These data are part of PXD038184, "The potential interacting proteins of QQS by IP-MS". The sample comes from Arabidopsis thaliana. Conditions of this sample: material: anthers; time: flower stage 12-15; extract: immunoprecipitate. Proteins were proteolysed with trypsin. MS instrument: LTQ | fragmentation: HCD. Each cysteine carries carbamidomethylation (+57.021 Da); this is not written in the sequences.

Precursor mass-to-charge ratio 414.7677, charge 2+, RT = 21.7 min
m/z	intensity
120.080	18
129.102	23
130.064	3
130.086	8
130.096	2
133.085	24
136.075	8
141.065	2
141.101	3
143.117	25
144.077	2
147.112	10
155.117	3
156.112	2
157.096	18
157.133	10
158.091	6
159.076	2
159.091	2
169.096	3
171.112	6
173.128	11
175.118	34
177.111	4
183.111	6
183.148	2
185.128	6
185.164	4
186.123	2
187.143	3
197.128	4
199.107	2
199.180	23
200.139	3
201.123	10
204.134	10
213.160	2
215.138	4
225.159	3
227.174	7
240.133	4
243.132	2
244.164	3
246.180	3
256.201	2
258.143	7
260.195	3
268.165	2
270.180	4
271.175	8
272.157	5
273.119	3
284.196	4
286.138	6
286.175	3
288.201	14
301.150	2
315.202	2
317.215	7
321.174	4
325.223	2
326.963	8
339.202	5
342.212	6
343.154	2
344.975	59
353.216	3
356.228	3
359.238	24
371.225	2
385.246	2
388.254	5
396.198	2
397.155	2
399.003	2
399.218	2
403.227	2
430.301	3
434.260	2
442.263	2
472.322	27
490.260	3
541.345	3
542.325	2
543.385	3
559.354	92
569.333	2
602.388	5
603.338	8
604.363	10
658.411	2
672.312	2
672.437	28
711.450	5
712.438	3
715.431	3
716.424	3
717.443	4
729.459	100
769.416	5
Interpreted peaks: y1 +R 175.118, y2 +I 288.201, y3 +A 359.238, y4 +I 472.322, y5 +S 559.354, y6 +L 672.437, y7 +G 729.459, b2 +VG 157.096, b3 +L 270.180, y1-NH3 158.091, y2-NH3 271.175, y3-NH3 342.212, y5-NH3 542.325, y7-H2O 711.450, y7-NH3 712.438, y7-H2O²⁺ 356.228, b4-H2O 339.202, a2 129.102, int. GL-CO 143.117, int. IA-CO 157.133, int. GL 171.112, int. LS-CO 173.128, int. LS-H2O 183.111, int. IA 185.128, int. LS 201.123, int. GLS-H2O 240.133, int. GLS 258.143, int. SIA 272.157, int. GLSI 371.225, int. LSIA 385.246
Proposed peptides:
1. VGLSIAIR | firm
PTMs: none
Chemical formula: C37H69N11O10
Calculated monoisotopic mass: 827.5229 Da
Mass error: -2.5 ppm
Matched intensity: 58%
Bond coverage: 7 of 7